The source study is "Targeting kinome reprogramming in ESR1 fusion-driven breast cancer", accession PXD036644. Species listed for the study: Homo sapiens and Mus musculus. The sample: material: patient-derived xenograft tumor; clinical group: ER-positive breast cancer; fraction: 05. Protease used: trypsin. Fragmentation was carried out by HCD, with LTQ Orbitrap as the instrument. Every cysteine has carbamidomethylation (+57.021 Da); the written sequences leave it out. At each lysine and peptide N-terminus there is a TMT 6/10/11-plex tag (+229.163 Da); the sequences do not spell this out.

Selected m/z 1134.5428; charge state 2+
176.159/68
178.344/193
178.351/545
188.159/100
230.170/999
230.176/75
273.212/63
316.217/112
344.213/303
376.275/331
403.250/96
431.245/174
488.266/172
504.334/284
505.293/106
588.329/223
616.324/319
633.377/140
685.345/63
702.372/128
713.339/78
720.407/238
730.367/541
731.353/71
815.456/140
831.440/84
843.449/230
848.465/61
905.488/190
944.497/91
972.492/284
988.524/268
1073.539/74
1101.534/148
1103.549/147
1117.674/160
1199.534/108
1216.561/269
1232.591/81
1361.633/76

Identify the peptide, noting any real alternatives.
#1 NSGQNLEEDM[+15.9949]GQSEQK: 99%

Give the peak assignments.
230.17: intact tag; 730.37: b5; 376.28: y1; 616.32: b4; 344.21: b1; 504.33: y2; 972.49: b7; 1216.56: b9; 988.52: y7-CH4SO; 720.41: y4; 843.45: b6; 588.33: a4; 905.49: y6; 431.25: b2; 488.27: b3; 1101.53: b8; 1103.55: y8-CH4SO; 815.46: a6; 633.38: y3; 702.37: a5; 316.22: a1; 1199.53: b9-NH3; 403.25: a2; 944.50: a7; 831.44: y5-NH3; 1232.59: y9-CH4SO; 713.34: b5-NH3; 1361.63: y10-CH4SO; 1073.54: a8; 848.47: y5

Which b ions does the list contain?
b1, b2, b3, b4, b5, b6, b7, b8 and b9.

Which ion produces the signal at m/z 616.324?
m/z 616.324 is labelled b4, which refers to the first 4 residues (NSGQ), charge 1+.